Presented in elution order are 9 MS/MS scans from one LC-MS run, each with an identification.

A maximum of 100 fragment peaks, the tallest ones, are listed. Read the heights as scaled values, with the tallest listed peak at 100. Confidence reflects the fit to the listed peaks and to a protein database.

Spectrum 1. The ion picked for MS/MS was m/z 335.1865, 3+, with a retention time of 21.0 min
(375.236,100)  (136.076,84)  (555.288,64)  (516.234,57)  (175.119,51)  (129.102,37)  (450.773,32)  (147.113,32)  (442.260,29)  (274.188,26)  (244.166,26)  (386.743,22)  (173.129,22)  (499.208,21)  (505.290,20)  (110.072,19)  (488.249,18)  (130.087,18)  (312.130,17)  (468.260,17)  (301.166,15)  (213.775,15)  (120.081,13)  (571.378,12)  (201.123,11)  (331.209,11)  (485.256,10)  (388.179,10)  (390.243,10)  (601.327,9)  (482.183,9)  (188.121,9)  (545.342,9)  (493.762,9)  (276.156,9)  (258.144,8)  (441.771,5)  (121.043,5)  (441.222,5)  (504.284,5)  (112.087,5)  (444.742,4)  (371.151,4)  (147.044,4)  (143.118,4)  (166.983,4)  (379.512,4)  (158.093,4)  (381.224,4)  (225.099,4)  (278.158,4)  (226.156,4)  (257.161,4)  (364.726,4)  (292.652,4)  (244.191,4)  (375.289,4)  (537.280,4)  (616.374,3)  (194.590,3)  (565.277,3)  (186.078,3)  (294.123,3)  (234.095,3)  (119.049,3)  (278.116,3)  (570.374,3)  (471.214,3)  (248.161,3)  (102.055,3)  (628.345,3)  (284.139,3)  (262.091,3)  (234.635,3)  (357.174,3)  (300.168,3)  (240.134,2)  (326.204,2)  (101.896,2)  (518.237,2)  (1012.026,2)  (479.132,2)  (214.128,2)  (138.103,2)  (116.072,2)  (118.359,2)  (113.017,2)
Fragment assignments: {"y1": 175.119, "y2": 274.188, "y3": 375.236, "y3++": 188.121, "y5": 545.342, "y6": 616.374, "y7++": 386.743, "y8++": 450.773, "b3": 388.179, "b3++": 194.590, "b5": 516.234, "y1-NH3": 158.093, "y2-NH3": 257.161, "y8-H2O++": 441.771, "y8-NH3++": 442.260, "b3-NH3": 371.151, "b3-NH3++": 186.078, "b5-NH3": 499.208, "b7-NH3++": 357.174, "imm R-NH3": 112.087}
Peptide matches: {"CQRAGITVR": "99%"}

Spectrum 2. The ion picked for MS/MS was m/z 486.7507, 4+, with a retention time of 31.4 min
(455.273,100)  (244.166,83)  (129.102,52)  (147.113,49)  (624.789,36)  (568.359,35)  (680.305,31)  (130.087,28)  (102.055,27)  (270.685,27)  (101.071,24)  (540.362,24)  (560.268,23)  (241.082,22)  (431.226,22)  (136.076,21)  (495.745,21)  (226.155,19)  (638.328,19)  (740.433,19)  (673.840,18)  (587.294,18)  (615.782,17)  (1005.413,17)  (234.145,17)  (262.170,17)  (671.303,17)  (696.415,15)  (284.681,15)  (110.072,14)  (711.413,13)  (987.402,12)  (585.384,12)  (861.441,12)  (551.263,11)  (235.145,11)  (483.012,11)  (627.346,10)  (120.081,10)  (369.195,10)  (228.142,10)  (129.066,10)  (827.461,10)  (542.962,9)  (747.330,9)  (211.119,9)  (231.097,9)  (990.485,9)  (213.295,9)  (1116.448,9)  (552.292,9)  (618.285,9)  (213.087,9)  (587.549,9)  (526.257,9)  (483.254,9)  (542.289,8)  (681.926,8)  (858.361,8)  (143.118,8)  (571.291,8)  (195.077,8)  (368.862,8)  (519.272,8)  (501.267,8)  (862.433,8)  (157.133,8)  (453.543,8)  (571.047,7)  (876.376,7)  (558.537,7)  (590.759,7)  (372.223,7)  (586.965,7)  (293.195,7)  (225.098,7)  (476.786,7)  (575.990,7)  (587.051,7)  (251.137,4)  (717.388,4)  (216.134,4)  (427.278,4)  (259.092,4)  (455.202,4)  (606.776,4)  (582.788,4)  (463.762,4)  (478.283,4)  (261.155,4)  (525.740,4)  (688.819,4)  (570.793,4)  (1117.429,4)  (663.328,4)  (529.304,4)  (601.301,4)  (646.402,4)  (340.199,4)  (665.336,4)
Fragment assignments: {"y1": 147.113, "y2": 244.166, "y6": 717.388, "y8": 861.441, "y8++": 431.226, "y9": 990.485, "y9++": 495.745, "y10++": 560.268, "y11++": 624.789, "y12++": 688.819, "b4": 455.273, "b5": 568.359, "b5++": 284.681, "b6": 696.415, "y1-H2O": 129.102, "y1-NH3": 130.087, "y2-H2O": 226.155, "y10-H2O++": 551.263, "y11-H2O++": 615.782, "y12-NH3++": 680.305, "b2-NH3": 211.119, "b6-NH3++": 340.199, "a4": 427.278, "a5": 540.362, "imm Q": 101.071, "imm E": 102.055}
Peptide matches: {"ARLNLQEEEGSTRSEPK": "99%"}

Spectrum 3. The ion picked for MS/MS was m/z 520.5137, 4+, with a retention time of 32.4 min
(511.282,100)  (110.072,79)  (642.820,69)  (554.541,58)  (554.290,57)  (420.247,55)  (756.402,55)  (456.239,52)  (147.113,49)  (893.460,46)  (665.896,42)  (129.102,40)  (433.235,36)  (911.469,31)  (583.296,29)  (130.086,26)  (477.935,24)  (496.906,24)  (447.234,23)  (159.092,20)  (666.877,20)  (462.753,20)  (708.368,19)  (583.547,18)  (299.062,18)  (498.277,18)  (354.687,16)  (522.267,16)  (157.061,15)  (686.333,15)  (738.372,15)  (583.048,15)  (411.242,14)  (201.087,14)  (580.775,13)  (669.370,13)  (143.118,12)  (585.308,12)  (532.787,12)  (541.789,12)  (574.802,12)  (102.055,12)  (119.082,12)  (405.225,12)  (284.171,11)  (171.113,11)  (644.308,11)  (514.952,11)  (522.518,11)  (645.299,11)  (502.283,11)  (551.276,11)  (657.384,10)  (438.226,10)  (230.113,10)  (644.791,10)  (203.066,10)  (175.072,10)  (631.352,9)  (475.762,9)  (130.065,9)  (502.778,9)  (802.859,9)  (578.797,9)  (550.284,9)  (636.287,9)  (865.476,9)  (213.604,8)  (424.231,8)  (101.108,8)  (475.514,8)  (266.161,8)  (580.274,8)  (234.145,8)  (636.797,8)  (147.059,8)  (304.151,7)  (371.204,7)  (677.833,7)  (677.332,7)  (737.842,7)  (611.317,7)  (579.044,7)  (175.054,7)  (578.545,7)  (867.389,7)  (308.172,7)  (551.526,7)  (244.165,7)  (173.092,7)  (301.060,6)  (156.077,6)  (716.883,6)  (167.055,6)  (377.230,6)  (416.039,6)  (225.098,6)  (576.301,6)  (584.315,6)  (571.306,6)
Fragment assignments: {"y3": 304.151, "y5": 554.290, "y6": 611.317, "y7": 708.368, "y7++": 354.687, "b8++": 462.753, "b9++": 498.277, "b10++": 541.789, "b11++": 585.308, "b12++": 642.820, "b13++": 686.333, "b4-NH3": 511.282, "b10-H2O++": 532.787, "b11-H2O++": 576.301, "b13-H2O++": 677.332, "b13-NH3++": 677.833, "int GLH": 308.172, "int PGLH": 405.225, "imm E": 102.055, "imm H": 110.072}
Peptide matches: {"NRTRVAPEASSDSPGLHPTS": "90%"}

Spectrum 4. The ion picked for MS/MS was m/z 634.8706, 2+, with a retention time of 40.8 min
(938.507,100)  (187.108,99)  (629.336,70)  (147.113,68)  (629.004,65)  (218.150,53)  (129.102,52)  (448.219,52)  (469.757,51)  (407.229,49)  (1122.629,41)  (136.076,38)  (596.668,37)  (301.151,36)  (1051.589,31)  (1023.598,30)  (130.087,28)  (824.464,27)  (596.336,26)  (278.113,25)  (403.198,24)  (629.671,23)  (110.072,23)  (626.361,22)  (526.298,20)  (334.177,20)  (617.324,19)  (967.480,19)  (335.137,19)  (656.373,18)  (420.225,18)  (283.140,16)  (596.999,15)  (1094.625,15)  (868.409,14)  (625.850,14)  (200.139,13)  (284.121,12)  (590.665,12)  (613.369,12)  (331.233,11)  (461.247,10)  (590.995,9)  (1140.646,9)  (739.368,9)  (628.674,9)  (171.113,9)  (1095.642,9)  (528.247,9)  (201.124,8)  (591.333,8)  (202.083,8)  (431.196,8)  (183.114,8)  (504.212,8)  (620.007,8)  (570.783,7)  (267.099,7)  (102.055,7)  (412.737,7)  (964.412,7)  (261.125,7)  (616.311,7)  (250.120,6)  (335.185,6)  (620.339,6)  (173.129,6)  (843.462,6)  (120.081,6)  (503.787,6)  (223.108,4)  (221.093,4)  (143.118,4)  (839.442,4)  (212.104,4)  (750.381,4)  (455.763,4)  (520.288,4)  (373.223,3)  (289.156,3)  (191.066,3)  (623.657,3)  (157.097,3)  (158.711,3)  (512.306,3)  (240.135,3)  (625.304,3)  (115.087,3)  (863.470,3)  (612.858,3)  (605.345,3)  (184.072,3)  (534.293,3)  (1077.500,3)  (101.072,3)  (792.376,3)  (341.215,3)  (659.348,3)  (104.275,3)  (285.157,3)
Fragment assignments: {"y1": 147.113, "y2": 218.150, "y3": 331.233, "y6": 613.369, "y8": 843.462, "b2": 157.097, "b6": 656.373, "b8": 824.464, "b8++": 412.737, "b9": 938.507, "b9++": 469.757, "b10": 1051.589, "b10++": 526.298, "b11": 1122.629, "y1-NH3": 130.087, "y2-H2O": 200.139, "y2-NH3": 201.124, "y6-NH3": 596.336, "y10-H2O": 1094.625, "b9-NH3++": 461.247, "a2": 129.102, "a10": 1023.598, "precursor-NH3++": 626.361, "int PAN": 283.140, "imm E": 102.055}
Peptide matches: {"VGIRETPANLAK": "99%"}

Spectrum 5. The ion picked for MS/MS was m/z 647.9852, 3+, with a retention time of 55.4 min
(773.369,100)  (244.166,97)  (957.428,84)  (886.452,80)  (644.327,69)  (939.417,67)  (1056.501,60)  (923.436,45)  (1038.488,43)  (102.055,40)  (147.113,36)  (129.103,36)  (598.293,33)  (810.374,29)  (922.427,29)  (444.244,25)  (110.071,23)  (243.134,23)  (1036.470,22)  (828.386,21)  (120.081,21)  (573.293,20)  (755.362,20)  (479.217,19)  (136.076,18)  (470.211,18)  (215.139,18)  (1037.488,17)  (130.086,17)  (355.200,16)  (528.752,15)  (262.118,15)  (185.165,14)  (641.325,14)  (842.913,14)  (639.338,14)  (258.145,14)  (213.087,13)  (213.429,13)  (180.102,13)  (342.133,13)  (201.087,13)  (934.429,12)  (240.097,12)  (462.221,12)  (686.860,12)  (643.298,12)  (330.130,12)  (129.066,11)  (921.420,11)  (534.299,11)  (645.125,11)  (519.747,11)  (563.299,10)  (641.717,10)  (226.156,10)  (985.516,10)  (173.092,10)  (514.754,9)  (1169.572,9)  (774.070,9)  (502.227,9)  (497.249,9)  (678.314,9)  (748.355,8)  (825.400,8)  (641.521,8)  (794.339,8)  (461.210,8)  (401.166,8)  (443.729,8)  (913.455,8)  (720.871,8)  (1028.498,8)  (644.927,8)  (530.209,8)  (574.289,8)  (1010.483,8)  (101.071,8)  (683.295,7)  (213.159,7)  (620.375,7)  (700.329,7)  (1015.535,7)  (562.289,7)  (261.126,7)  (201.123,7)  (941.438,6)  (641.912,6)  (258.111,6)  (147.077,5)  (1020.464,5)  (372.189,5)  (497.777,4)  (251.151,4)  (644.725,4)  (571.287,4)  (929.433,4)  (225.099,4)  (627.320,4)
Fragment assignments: {"y1": 147.113, "y2": 244.166, "y4": 444.244, "y5": 573.293, "y6": 644.327, "y7": 773.369, "y8": 886.452, "y8++": 443.729, "y9": 985.516, "y15+++": 562.289, "b2": 258.111, "b7": 828.386, "b8": 957.428, "b8++": 479.217, "b9": 1056.501, "b9++": 528.752, "b10": 1169.572, "y1-H2O": 129.103, "y1-NH3": 130.086, "y2-H2O": 226.156, "y3-H2O": 355.200, "y7-H2O": 755.362, "b2-H2O": 240.097, "b3-NH3": 342.133, "b4-H2O": 497.249, "b5-H2O": 598.293, "b7-H2O": 810.374, "b8-H2O": 939.417, "b8-H2O++": 470.211, "b9-H2O": 1038.488, "b9-H2O++": 519.747, "a1": 102.055, "a8": 929.433, "a9": 1028.498, "int EA-CO": 173.092, "int VL-CO": 185.165, "int EA": 201.087, "int PD": 213.087, "int VL": 213.159, "int LE-CO": 215.139, "int LE": 243.134, "int EAE": 330.130, "int EAEA": 401.166, "imm Q": 101.071}
Peptide matches: {"EQTRTPDEVLEAEAEPK": "99%"}

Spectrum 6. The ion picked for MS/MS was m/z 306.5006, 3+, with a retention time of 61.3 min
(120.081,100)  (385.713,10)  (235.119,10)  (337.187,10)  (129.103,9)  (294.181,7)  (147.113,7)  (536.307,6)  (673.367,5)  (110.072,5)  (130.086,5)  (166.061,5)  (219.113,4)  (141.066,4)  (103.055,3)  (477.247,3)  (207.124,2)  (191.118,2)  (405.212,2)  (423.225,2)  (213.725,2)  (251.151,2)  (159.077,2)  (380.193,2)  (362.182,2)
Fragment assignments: {"y1": 147.113, "y2": 294.181, "y3": 423.225, "y4": 536.307, "y5": 673.367, "y5++": 337.187, "y6++": 385.713, "y1-H2O": 129.103, "y1-NH3": 130.086, "y3-H2O": 405.212, "int PH-CO": 207.124, "int PH": 235.119, "int HL": 251.151, "int HLE-H2O": 362.182, "int HLE": 380.193, "int PHLE": 477.247, "imm H": 110.072, "imm F": 120.081}
Peptide matches: {"FPHLEFK": "99%"}

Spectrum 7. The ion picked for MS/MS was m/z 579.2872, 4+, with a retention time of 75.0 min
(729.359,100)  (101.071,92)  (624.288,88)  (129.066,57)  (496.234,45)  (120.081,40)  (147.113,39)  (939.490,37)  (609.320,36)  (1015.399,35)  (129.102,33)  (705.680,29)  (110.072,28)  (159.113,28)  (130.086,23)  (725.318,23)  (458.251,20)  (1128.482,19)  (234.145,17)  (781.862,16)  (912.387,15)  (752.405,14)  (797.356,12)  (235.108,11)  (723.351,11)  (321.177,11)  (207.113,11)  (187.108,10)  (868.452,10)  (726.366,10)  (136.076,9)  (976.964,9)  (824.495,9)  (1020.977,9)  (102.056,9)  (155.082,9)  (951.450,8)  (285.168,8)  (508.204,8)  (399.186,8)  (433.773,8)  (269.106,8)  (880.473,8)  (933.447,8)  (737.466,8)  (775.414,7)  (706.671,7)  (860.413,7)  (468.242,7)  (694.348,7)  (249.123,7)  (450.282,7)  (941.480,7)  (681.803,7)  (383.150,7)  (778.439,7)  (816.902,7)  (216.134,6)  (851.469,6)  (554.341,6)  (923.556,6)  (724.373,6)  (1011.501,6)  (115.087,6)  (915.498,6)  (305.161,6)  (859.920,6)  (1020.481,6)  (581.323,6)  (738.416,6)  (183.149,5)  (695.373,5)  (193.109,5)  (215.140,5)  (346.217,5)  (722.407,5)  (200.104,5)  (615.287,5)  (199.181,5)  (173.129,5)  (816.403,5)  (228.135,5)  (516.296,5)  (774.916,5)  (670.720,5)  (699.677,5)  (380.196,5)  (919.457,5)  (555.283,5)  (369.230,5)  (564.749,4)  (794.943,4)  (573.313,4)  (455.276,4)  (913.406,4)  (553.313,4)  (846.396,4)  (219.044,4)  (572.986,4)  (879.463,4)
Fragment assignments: {"y1": 147.113, "y2": 234.145, "y3": 321.177, "y4": 468.242, "y5": 555.283, "y10++": 624.288, "y11++": 681.803, "y12++": 725.318, "y13++": 781.862, "y14++": 846.396, "y16++": 951.450, "y18+++": 705.680, "y19+++": 729.359, "b2": 129.066, "b3": 200.104, "b5++": 207.113, "b8": 752.405, "b20+++": 723.351, "y1-H2O": 129.102, "y1-NH3": 130.086, "y2-H2O": 216.134, "y10-H2O++": 615.287, "y17-H2O++": 1020.481, "y17-NH3++": 1020.977, "a2": 101.071, "int SF": 235.108, "int AGR": 285.168, "imm E": 102.056, "imm F": 120.081}
Peptide matches: {"GAAGRPLELSDFRMEESFSSK": "99%"}

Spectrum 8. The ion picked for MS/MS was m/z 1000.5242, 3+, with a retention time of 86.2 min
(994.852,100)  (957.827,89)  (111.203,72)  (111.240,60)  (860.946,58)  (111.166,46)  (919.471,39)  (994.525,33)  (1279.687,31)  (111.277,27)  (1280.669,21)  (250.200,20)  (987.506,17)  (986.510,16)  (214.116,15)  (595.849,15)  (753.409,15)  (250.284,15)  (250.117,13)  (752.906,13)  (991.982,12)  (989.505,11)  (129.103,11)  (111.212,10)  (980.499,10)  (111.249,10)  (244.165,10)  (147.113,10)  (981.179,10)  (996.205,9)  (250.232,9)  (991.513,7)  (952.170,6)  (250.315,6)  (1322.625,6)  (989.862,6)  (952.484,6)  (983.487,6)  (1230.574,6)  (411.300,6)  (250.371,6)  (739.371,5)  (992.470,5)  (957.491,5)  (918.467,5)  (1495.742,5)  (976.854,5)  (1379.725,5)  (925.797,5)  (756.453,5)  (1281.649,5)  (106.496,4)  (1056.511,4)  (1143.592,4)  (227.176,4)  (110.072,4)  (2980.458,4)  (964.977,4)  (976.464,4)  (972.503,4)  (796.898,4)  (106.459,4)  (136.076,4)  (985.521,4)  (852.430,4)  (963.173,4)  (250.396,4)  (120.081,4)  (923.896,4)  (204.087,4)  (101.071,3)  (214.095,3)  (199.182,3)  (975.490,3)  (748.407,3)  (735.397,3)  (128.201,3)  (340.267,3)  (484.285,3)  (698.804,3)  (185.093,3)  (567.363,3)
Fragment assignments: {"y1": 147.113, "y2": 244.165, "y9++": 595.849, "y12++": 752.906, "y14++": 860.946, "y15++": 918.467, "b2": 227.176, "b4": 411.300, "b11": 1279.687, "b13": 1495.742, "b17++": 983.487, "y1-H2O": 129.103, "y14-NH3++": 852.430, "y17-NH3++": 1056.511, "b13-H2O++": 739.371, "b14-NH3++": 796.898, "a2": 199.182, "precursor-H2O+++": 994.525, "precursor-NH3+++": 994.852, "imm H": 110.072, "imm Y": 136.076, "y12++ 13C": 753.409}
Peptide matches: {"LLLAIMESRHDSENAERILYNMRPK": "90%"}

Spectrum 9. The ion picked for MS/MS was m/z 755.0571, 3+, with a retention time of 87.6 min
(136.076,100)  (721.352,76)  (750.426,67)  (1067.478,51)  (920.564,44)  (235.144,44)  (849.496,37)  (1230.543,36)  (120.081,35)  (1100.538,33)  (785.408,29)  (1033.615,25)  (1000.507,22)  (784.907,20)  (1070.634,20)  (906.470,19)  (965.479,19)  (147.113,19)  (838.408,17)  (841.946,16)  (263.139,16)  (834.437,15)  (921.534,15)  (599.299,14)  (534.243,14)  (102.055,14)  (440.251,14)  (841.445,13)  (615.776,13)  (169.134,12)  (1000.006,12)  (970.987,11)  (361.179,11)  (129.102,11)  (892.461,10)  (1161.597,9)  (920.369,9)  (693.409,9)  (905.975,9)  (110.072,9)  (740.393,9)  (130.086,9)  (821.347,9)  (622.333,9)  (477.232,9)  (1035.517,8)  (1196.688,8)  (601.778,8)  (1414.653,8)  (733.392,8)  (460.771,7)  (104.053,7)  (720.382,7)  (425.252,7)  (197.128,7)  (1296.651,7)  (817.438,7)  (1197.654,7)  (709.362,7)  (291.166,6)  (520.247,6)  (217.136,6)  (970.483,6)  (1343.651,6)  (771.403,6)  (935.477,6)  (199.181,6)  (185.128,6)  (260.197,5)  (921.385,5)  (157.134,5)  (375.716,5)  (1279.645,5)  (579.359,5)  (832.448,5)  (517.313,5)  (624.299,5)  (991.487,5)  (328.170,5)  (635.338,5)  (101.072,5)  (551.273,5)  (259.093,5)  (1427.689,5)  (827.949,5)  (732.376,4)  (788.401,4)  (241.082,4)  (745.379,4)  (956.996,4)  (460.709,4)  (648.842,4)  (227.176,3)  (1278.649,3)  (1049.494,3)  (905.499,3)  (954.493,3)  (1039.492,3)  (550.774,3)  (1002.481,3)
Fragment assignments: {"y1": 147.113, "y2": 260.197, "y4": 579.359, "y5": 693.409, "y6": 750.426, "y6++": 375.716, "y7": 849.496, "y7++": 425.252, "y8++": 460.771, "y9": 1033.615, "y9++": 517.313, "y10": 1196.688, "b2": 259.093, "b6": 821.347, "b7++": 460.709, "b8": 1067.478, "b8++": 534.243, "b9": 1230.543, "b9++": 615.776, "b11": 1414.653, "b16++": 1002.481, "y1-H2O": 129.102, "y1-NH3": 130.086, "y6-NH3": 733.392, "b2-H2O": 241.082, "a1": 102.055, "a8": 1039.492, "imm Q": 101.072, "imm F": 120.081, "imm Y": 136.076}
Peptide matches: {"EEQRDYVFYLAVGNYRLK": "99%"}

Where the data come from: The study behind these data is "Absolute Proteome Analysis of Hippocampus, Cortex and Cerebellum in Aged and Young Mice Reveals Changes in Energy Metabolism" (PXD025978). The sample comes from Mus musculus. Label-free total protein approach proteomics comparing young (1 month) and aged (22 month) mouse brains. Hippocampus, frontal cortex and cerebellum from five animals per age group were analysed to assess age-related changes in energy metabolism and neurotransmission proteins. Experimental condition: strain: C57BL/10J; extract: SDS lysate, MED FASP LysC and trypsin digest. Proteins were subjected to digestion with trypsin. Spectra were recorded on Q Exactive HF using HCD fragmentation.